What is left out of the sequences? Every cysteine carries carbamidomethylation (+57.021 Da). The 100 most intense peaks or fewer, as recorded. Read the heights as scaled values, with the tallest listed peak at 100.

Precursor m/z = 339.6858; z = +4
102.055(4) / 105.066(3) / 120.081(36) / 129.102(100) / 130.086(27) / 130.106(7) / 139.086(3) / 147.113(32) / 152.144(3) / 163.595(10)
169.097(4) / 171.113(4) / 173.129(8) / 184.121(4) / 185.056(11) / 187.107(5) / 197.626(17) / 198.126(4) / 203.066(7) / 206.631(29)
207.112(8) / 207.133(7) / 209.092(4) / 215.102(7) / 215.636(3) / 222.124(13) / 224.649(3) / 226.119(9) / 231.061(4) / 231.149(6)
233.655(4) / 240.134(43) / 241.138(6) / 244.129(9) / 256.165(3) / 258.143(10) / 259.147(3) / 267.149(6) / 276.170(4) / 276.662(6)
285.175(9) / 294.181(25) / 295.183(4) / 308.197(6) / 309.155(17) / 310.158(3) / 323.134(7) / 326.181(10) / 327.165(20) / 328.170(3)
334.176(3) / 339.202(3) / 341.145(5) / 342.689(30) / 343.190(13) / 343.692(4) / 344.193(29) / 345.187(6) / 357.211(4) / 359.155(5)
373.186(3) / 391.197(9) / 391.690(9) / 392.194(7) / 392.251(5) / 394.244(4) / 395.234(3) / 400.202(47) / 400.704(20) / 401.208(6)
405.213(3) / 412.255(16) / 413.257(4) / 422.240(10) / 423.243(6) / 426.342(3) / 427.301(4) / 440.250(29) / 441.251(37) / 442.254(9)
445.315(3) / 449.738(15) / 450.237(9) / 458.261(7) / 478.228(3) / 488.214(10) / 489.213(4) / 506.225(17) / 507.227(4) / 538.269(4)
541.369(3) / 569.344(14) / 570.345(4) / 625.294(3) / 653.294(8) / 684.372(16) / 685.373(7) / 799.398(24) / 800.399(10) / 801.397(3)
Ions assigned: 102.06 is a1, 120.08 is imm F, 129.10 is y1-H2O, 130.09 is y1-NH3, 130.11 is y1-H2O M+1, 147.11 is y1, 187.11 is internal VD-CO, 203.07 is internal DD-CO, 215.10 is internal VD, 231.06 is internal DD, 240.13 is b2-H2O, 241.14 is b2-H2O M+1, 244.13 is internal DK, 258.14 is b2, 259.15 is b2 M+1, 276.17 is y2-H2O, 276.66 is y4-NH3^2, 285.18 is y4^2, 294.18 is y2, 295.18 is y2 M+1, 327.17 is b3-H2O, 328.17 is b3-H2O M+1, 334.18 is y5-NH3^2, 342.69 is y5^2, 343.19 is y5^2 M+1, 343.69 is y5^2 M+2, 359.16 is internal DDK, 391.20 is y6-H2O^2, 391.69 is y6-NH3^2, 392.19 is y6-NH3^2 M+1, 400.20 is y6^2, 400.70 is y6^2 M+1, 401.21 is y6^2 M+2, 440.25 is b4-H2O, 441.25 is y3, 442.25 is y3 M+1, 449.74 is y7^2, 450.24 is y7^2 M+1, 458.26 is b4, 506.23 is internal DDKF, 507.23 is internal DDKF M+1, 538.27 is internal DKFF, 569.34 is y4, 570.35 is y4 M+1, 684.37 is y5, 685.37 is y5 M+1, 799.40 is y6, 800.40 is y6 M+1, 801.40 is y6 M+2
Call: EKSIVDDKFFK (confidence 99%)
PTMs: none
Matched intensity: 68%
Cleavages seen: 8 of 10
Species: Homo sapiens
Neutral mass: 1354.714 Da
Stretches of unproven order: E1-K2, S3-I4

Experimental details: Derived from Homo sapiens. Sample details: extract: whole proteome; method: triplex SILAC (light/medium/heavy), basic reversed-phase fractionation, Q Exactive; silac mix: light DMSO, medium lenalidomide 1 uM, heavy lenalidomide 10 uM; fraction: 02. Proteolysis was carried out with trypsin. MS2 fragmentation method: HCD.